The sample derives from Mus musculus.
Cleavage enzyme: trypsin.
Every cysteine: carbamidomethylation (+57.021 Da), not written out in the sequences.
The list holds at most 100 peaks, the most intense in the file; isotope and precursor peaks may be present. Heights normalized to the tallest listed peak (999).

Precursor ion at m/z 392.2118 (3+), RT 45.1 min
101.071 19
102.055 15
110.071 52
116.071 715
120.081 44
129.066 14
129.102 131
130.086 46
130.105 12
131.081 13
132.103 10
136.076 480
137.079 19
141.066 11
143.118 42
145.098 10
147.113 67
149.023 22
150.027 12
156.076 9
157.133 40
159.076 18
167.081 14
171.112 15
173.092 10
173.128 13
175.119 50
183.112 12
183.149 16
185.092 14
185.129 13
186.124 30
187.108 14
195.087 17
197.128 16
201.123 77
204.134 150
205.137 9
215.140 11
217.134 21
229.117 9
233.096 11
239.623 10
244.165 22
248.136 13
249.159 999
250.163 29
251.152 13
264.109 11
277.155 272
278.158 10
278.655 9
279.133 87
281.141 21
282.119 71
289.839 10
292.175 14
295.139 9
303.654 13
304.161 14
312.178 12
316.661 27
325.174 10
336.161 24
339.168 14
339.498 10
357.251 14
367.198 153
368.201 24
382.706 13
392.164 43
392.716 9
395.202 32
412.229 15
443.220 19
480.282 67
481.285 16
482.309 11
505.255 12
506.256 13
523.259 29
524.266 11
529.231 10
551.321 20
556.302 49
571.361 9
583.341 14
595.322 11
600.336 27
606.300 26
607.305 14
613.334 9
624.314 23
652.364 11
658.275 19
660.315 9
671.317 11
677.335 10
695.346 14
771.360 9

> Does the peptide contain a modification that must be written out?
Negative.

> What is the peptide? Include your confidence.
SGHIQTALYGK
Probability correct: 99%

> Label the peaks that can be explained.
y1+ at 147.11, y2+ at 204.13, y3+ at 367.20, y4+ at 480.28, y5+ at 551.32, y6+ at 652.36, b3+ at 282.12, b4+ at 395.20, b5+ at 523.26, b6+ at 624.31, b7+ at 695.35, y1-H2O+ at 129.10, y1-NH3+ at 130.09, y2-H2O+ at 186.12, y2-NH3+ at 187.11, b3-H2O+ at 264.11, b5-H2O+ at 505.26, b6-H2O+ at 606.30, b6-H2O++ at 303.65, b7-H2O+ at 677.34, b7-H2O++ at 339.17, immonium Q at 101.07, immonium H at 110.07, immonium Y at 136.08, y1-H2O+ isotope at 130.11, immonium Y isotope at 137.08, y2+ isotope at 205.14, y3+ isotope at 368.20, y4+ isotope at 481.29, b5+ isotope at 524.27, b6-H2O+ isotope at 607.31

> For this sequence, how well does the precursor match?
theoretical_mz=392.2120; error=-0.6 ppm.

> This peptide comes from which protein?
Monoacylglycerol lipase ABHD2 (Abhd2, Q9QXM0), residues 75 to 85.